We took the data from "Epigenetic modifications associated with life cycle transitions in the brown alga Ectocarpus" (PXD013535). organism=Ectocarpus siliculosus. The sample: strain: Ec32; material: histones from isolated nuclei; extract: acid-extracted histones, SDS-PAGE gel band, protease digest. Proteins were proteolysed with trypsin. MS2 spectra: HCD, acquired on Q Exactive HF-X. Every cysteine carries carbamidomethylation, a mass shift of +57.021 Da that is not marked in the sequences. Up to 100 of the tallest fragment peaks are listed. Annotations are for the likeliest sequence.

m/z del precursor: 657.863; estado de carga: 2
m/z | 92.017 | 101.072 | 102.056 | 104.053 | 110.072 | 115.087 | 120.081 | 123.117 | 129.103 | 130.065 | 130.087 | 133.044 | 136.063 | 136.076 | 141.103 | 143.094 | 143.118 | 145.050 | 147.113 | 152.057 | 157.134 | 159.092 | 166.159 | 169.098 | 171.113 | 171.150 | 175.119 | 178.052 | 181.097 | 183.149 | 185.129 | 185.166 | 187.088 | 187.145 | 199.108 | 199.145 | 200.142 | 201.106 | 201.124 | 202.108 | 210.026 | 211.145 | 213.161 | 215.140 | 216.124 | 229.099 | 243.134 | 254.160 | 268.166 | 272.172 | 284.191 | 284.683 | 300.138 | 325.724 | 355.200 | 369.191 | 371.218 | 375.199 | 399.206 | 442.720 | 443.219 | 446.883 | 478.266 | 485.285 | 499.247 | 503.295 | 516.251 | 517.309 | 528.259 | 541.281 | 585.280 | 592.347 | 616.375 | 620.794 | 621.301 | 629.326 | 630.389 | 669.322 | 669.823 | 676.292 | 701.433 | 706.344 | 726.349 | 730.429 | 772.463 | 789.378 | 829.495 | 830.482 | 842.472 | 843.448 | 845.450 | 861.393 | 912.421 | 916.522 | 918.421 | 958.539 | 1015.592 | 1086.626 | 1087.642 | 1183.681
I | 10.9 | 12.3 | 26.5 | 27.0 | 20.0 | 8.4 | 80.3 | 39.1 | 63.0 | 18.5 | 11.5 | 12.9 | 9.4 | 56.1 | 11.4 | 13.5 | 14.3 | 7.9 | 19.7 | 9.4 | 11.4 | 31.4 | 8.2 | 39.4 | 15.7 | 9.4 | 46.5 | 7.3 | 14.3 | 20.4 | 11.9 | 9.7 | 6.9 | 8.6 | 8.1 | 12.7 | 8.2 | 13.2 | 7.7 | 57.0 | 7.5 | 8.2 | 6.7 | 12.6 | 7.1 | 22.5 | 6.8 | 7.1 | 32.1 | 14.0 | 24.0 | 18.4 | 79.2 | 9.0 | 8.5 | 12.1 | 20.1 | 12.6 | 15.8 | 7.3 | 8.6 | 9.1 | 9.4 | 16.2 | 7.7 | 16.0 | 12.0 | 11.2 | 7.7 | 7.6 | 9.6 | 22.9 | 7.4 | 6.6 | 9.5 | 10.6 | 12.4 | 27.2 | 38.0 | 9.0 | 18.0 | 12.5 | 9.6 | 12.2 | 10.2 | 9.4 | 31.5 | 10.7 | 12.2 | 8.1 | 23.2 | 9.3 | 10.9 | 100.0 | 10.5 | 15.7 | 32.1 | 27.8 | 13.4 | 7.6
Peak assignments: imm M 104.05, y1 175.12, a2 201.11, b2 229.10, int PAV 268.17, b3 300.14, int PAVS 355.20, b4 399.21, y5 517.31, y13^2 592.35, y6 630.39, y7 701.43, y8 772.46, y9 829.50, y10 916.52, y11 1015.59, y12 1086.63, y13 1183.68
Best hit: MPAVSGAAIASALR
Match confidence: almost certain
Molecular formula: C56H99N17O17S; Calculated mass: 1313.7126 Da; Matched intensity: 29%; Bonds covered: 10 of 13; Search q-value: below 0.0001; Observed mass: 1313.711 Da; Residues the ladder does not order: A10-L13